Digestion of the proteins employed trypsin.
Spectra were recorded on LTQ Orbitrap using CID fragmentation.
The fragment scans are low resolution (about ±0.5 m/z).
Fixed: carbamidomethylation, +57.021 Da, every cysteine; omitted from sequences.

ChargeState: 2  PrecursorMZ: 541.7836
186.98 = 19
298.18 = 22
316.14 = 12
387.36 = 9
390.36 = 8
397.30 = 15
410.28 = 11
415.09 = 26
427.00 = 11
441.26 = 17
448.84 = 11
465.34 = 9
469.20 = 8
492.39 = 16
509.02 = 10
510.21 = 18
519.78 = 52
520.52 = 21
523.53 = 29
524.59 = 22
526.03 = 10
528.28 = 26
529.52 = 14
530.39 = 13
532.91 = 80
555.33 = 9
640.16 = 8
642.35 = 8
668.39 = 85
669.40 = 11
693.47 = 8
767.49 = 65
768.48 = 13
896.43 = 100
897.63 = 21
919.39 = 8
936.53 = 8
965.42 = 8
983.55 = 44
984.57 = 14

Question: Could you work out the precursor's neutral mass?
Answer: That works out to 1081.553 Da: (m/z − 1.00728) × 2.

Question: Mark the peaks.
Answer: y_3 +YMK 441.26 | y_4 +N 555.33 | y_5 +L 668.39 | y_6 +V 767.49 | y_7 +E 896.43 | y_7^2+ 448.84 | y_8 +S 983.55 | y_8^2+ 492.39 | b_2 +VS 186.98 | b_3 +E 316.14 | b_4 +V 415.09 | b_5 +L 528.28 | b_6 +N 642.35 | b_8 +YM 936.53 | y_8-18 965.42 | b_3-18 298.18 | b_4-18 397.30 | b_5-18 510.21 | b_8-17 919.39 | precursor-18^2+ 532.91 | y_5 isotope 669.40 | y_6 isotope 768.48 | y_8 isotope 984.57

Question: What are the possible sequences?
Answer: VSEVLNYMK, 99%

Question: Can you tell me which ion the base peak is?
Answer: The peak at m/z 896.43 is y_7: the last 7 residues (EVLNYMK), charge 1+.